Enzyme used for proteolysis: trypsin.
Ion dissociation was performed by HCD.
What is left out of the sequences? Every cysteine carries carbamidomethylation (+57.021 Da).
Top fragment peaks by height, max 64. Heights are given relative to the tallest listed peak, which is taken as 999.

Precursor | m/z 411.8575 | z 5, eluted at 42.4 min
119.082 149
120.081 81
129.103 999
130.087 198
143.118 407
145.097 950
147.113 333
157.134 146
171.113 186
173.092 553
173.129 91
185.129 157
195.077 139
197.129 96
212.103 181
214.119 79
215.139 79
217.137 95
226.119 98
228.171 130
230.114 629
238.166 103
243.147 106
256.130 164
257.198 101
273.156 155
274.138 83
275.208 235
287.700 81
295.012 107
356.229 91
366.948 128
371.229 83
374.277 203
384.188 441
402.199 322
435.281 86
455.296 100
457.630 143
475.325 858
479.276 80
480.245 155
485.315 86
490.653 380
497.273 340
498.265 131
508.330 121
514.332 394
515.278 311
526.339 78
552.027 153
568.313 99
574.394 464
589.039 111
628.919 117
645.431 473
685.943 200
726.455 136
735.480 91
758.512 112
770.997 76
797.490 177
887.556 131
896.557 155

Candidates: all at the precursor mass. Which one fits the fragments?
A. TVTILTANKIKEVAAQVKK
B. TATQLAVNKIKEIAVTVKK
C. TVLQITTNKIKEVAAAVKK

The answer is B, TATQLAVNKIKEIAVTVKK. Per candidate, the matched b and y ions number 3 for A, 23 for B and 3 for C.

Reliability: 0.99
Peak annotations: 129.103 y1-H2O, 130.087 y1-NH3, 143.118 AV-CO internal, 145.097 a2, 147.113 y1, 157.134 LA-CO internal, 171.113 AV internal, 173.092 b2, 185.129 LA internal, 212.103 TQ-H2O internal, 214.119 VN internal, 228.171 VK internal, 230.114 TQ internal, 238.166 y4²⁺, 243.147 NK internal, 256.130 b3-H2O, 257.198 y2-H2O, 274.138 b3, 275.208 y2, 287.700 y5²⁺, 356.229 NKI internal, 371.229 IKE internal, 374.277 y3, 384.188 b4-H2O, 402.199 b4, 435.281 y8-H2O²⁺, 455.296 VNKI internal, 457.630 y12³⁺, 475.325 y4, 490.653 y13³⁺, 497.273 b5-H2O, 508.330 y9²⁺, 514.332 y14³⁺, 515.278 b5, 552.027 y15³⁺, 568.313 b6-H2O, 574.394 y5, 628.919 y11²⁺, 645.431 y6, 685.943 y12²⁺, 735.480 y13²⁺, 758.512 y7, 770.997 y14²⁺, 887.556 y8